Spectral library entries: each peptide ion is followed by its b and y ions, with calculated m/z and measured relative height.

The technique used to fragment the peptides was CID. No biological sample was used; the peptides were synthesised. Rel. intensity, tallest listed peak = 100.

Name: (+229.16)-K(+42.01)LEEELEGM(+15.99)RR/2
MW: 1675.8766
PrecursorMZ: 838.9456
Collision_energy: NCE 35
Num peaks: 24
331.220 4 y2
400.276 13 b1
453.727 3 y7(2+)
513.360 8 b2
518.248 4 y8(2+)
535.277 18 y4
582.769 1 y9(2+)
600.321 4 b8(2+)
639.311 2 y10(2+)
642.402 37 b3
664.320 2 y5
751.890 20 b10(2+)
771.445 39 b4
777.404 100 y6
900.488 40 b5
906.446 12 y7
1013.572 10 b6
1035.489 12 y8
1142.614 61 b7
1164.531 2 y9
1199.636 4 b8
1277.615 2 y10
1346.671 4 b9
1502.772 34 b10

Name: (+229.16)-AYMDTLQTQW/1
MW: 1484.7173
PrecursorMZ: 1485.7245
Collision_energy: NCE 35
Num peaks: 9
464.271 7 b2
595.311 10 b3
710.338 80 b4
811.386 35 b5
924.470 55 b6
1052.528 100 b7
1153.576 47 b8
1185.525 3 y9
1281.635 88 b9

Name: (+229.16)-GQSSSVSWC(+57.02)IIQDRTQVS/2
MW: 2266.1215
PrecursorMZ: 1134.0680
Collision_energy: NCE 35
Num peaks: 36
415.250 6 b2
502.282 9 b3
589.314 13 b4
590.326 51 y5
676.346 23 b5
705.353 10 y6
746.864 3 y12(2+)
775.415 29 b6
796.398 2 y13(2+)
833.411 21 y7
839.914 3 y14(2+)
862.447 28 b7
883.431 2 y15(2+)
917.459 22 b14(2+)
926.947 4 y16(2+)
946.495 36 y8
967.983 17 b15(2+)
990.976 2 y17(2+)
1032.013 100 b16(2+)
1048.526 14 b8
1059.579 22 y9
1081.547 100 b17(2+)
1208.557 21 b9
1219.610 20 y10
1321.641 22 b10
1405.689 16 y11
1434.725 25 b11
1492.721 32 y12
1562.783 10 b12
1591.790 7 y13
1677.810 46 b13
1678.822 35 y14
1765.854 7 y15
1833.911 1 b14
1852.886 7 y16
1980.944 3 y17

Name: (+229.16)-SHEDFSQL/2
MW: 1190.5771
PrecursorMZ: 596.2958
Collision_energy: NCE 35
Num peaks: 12
260.160 3 y2
347.193 3 y3
349.669 9 b4(2+)
423.203 18 b5(2+)
454.261 4 b2
466.719 18 b6(2+)
494.261 2 y4
530.748 100 b7(2+)
583.304 5 b3
698.331 11 b4
845.399 19 b5
932.431 15 b6